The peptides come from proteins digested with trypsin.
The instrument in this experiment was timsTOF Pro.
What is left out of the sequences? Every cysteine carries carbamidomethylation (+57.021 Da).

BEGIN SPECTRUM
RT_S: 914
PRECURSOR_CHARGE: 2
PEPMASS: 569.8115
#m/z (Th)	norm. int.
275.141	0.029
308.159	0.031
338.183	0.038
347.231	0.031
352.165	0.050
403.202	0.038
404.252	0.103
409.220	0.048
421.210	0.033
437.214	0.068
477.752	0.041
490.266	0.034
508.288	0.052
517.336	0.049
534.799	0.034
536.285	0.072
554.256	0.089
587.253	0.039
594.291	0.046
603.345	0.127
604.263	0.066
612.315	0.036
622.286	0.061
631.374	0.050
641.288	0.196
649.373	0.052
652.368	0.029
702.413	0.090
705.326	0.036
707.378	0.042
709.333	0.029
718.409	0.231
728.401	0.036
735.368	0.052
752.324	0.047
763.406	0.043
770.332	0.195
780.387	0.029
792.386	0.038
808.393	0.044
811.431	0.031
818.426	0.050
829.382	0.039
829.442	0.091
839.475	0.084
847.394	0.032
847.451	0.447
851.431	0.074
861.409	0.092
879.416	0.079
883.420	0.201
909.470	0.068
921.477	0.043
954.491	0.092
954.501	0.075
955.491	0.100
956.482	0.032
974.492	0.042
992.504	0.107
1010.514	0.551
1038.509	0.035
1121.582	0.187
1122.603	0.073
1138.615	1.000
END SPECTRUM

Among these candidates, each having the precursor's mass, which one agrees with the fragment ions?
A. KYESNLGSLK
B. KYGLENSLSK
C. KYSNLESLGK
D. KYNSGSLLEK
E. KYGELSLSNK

Candidate A.

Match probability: 99%
Ion assignments: b2-17 at 275.141, y3 at 347.231, b3-18 at 403.202, y4 at 404.252, b3 at 421.210, y5 at 517.336, a5 at 594.291, b5-18 at 604.263, b5 at 622.286, y6 at 631.374, y7 at 718.409, b6 at 735.368, b7 at 792.386, y8-18 at 829.442, y8 at 847.451, b8-18 at 861.409, b8 at 879.416, b9-18 at 974.492, b9 at 992.504, y9 at 1010.514, p at 1138.615